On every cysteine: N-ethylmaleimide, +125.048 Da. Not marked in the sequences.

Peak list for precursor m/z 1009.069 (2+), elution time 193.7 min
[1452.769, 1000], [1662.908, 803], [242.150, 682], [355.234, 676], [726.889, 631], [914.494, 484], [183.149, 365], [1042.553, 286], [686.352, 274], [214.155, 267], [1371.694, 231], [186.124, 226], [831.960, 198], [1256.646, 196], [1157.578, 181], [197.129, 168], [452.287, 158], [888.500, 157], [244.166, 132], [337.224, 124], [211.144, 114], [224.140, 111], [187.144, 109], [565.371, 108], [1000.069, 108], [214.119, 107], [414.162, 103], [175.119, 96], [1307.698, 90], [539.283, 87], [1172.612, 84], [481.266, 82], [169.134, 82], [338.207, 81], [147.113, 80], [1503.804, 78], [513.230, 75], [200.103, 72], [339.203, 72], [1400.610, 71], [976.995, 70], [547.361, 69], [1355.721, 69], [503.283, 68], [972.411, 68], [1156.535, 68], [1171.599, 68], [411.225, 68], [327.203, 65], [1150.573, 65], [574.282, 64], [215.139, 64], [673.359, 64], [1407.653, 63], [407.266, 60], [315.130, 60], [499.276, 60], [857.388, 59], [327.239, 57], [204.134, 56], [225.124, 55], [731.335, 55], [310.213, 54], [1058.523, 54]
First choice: QLIPIPVVDGAPTGGVAEVGK (99%)
Mods: none | Chemical formula: C91H153N23O28 | Calculated mass: 2016.1255 Da | Intensity explained: 76% | Source protein: Zinc finger protein swm (swm, Q9VIV2) | Location: 502-522 | Precursor neutral mass: 2016.123 Da | Residues whose order the peaks leave open: Q1-L2, G10-A11, P12-V16, A17-V19
Peaks accounted for:
147.113,y1
204.134,y2
503.283,y5
914.494,y10
1042.553,y12
1157.578,y13
1256.646,y14
1355.721,y15
1452.769,y16
726.889,y16 2+
1662.908,y18
831.960,y18 2+
888.500,y19 2+
242.150,b2
355.234,b3
452.287,b4
565.371,b5
186.124,y2-H2O
224.140,b2-H2O
225.124,b2-NH3
337.224,b3-H2O
338.207,b3-NH3
547.361,b5-H2O
214.155,a2
327.239,a3
1000.069,p-H2O 2+
169.134,internal PV-CO
183.149,internal IP-CO
197.129,internal PV
211.144,internal IP
214.119,internal GGV
310.213,internal IPV
407.266,internal PIPV
411.225,internal PVVD
539.283,internal PVVDGA

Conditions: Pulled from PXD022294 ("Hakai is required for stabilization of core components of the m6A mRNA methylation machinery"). The sample analysed here came from Drosophila melanogaster. Conditions of this sample: strain: S2R+; material: cells; genotype: control knockdown (lacZ dsRNA). Enzymatic digestion was performed using trypsin. Setup: Q Exactive Plus, HCD.